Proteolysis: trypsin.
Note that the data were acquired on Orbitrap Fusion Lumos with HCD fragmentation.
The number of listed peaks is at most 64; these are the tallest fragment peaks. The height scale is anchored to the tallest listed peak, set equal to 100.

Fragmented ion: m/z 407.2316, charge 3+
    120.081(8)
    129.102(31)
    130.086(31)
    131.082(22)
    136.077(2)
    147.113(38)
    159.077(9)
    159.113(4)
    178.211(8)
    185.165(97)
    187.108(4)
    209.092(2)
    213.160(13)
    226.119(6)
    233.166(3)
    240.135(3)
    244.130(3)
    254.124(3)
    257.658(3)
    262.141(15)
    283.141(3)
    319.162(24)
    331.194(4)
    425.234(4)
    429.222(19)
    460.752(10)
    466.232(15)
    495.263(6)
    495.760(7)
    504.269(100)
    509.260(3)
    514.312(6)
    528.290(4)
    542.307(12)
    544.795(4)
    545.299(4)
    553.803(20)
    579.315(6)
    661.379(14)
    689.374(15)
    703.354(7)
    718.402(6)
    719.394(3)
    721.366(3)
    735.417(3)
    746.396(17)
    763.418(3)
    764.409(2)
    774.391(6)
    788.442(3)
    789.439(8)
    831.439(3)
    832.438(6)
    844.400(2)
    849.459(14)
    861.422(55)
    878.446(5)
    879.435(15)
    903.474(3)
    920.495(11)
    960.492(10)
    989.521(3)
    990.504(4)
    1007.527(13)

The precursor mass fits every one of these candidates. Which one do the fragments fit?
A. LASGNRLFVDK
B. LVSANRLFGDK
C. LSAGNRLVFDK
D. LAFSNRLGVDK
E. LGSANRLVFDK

B (LVSANRLFGDK). Matched b and y ions by option: 3 for A, 14 for B, 3 for C, 4 for D and 3 for E.

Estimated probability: 99%
Fragment assignments: 147.113 (y1+), 262.141 (y2+), 319.162 (y3+), 466.232 (y4+), 579.315 (y5+), 735.417 (y6+), 849.459 (y7+), 425.234 (y7++), 920.495 (y8+), 460.752 (y8++), 1007.527 (y9+), 504.269 (y9++), 553.803 (y10++), 213.160 (b2+), 129.102 (y1-H2O+), 130.086 (y1-NH3+), 244.130 (y2-H2O+), 832.438 (y7-NH3+), 903.474 (y8-NH3+), 989.521 (y9-H2O+), 990.504 (y9-NH3+), 495.263 (y9-H2O++), 495.760 (y9-NH3++), 544.795 (y10-H2O++), 528.290 (b10-H2O++), 185.165 (a2+), 131.082 (int(SA-CO)), 159.077 (int(SA)), 159.113 (int(VS-CO)), 187.108 (int(VS)), 429.222 (int(SANR)), 120.081 (Imm-F), 545.299 (y10-H2O++ isotope)